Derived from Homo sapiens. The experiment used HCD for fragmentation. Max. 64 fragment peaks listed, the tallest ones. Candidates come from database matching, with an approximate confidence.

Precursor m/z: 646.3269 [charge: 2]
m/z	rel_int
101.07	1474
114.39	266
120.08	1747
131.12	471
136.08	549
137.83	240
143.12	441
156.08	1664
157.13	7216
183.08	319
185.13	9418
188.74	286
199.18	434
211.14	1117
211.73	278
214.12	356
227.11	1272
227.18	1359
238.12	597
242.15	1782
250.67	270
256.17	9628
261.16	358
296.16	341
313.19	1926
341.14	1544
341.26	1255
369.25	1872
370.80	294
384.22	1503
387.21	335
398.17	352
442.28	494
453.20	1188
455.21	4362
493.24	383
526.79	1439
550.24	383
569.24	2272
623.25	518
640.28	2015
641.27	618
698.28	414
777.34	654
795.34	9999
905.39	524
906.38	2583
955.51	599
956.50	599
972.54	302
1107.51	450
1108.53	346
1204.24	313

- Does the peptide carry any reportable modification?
  No.

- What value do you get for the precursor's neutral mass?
  Taking the proton mass 1.00728 off the m/z and then multiplying by 2 gives 1290.639 Da.

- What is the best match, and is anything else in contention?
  {"AIALQPENPMAH": "near certain"}

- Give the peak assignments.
  y1 at 156.08, y2 at 227.11, y4 at 455.21, y5 at 569.24, y6 at 698.28, y7 at 795.34, y7²⁺ at 398.17, y10 at 1107.51, b2 at 185.13, b3 at 256.17, b4 at 369.25, y7-H2O at 777.34, y8-H2O at 905.39, y8-NH3 at 906.38, y8-H2O²⁺ at 453.20, a2 at 157.13, a4 at 341.26, int(LQ) at 242.15, int(ALQ) at 313.19, int(PEN) at 341.14, int(PENPMA) at 640.28, immonium Q at 101.07